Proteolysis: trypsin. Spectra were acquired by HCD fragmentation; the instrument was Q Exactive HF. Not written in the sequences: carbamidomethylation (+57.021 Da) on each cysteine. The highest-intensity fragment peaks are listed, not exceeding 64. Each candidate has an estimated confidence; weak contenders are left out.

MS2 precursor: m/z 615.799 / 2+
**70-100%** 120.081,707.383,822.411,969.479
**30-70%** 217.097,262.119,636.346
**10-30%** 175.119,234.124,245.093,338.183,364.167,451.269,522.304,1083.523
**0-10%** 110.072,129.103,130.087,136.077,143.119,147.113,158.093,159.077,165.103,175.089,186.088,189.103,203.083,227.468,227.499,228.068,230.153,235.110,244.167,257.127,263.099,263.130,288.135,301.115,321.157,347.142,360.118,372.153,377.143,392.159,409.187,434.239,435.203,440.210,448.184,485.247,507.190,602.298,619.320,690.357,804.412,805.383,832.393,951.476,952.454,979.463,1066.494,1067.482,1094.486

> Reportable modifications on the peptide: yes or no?
No modification to report.

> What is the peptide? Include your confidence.
FNFDANALYR
Estimated confidence: 99%

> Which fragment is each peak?
immonium F = 120.081, immonium Y = 136.077, y1-NH3+ = 158.093, y1+ = 175.119, internal AN = 186.088, a2+ = 234.124, b2-NH3+ = 245.093, internal ANA = 257.127, b2+ = 262.119, internal DAN = 301.115, y2-NH3+ = 321.157, y2+ = 338.183, internal DANA = 372.153, internal NFD = 377.143, b3-NH3+ = 392.159, b3+ = 409.187, y3-NH3+ = 434.239, internal NFDA = 448.184, y3+ = 451.269, y8++ = 485.247, b4-NH3+ = 507.190, y4+ = 522.304, y5-NH3+ = 619.320, y5+ = 636.346, y6-NH3+ = 690.357, y6+ = 707.383, y7-NH3+ = 805.383, y7+ = 822.411, y8-H2O+ = 951.476, y8-NH3+ = 952.454, y8+ = 969.479, y9-NH3+ = 1066.494, y9+ = 1083.523